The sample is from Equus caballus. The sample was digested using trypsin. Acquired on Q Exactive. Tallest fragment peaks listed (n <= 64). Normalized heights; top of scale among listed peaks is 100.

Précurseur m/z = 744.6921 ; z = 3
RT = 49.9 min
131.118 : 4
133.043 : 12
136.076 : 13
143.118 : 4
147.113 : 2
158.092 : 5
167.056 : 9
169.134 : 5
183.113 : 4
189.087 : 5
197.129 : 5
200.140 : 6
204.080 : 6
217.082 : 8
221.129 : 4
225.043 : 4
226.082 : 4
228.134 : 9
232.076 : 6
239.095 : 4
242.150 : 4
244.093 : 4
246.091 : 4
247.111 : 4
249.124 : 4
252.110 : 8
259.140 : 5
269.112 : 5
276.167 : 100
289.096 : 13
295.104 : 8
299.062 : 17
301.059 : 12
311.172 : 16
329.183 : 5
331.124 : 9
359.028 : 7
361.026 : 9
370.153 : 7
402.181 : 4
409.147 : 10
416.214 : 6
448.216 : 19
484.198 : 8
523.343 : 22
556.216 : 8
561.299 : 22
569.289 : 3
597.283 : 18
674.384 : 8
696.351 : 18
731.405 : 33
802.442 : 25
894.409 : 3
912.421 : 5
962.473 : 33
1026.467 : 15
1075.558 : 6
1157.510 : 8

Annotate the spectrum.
{"y2 +TR": 276.17, "y4 +GD": 448.22, "y5 +L": 561.30, "y6 +I": 674.38, "y7 +G": 731.41, "y8 +A": 802.44, "y9 +C(cam)": 962.47, "y10 +L": 1075.56, "b3 +TMH": 370.15, "b4 +N": 484.20, "b5 +L": 597.28, "b6 +V": 696.35, "b8 +SE": 912.42, "b9 +N": 1026.47, "b10 +M": 1157.51, "y1-NH3": 158.09, "y2-NH3": 259.14, "y6-NH3^2+": 329.18, "b8-H2O": 894.41, "a5": 569.29, "internal SE-CO": 189.09, "internal NL-CO": 200.14, "internal C(cam)A-CO": 204.08, "internal SE": 217.08, "internal EN-H2O": 226.08, "internal NL": 228.13, "internal C(cam)A": 232.08, "internal AGI": 242.15, "internal EN": 244.09, "internal NM": 246.09, "internal HN": 252.11, "internal C(cam)AG": 289.10, "internal SEN": 331.12, "internal LC(cam)AG": 402.18, "imm. C(cam)": 133.04}

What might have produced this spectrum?
TMHNLVSENMLC(cam)AGILGDTR [very high, 99%]

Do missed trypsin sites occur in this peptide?
No site was missed.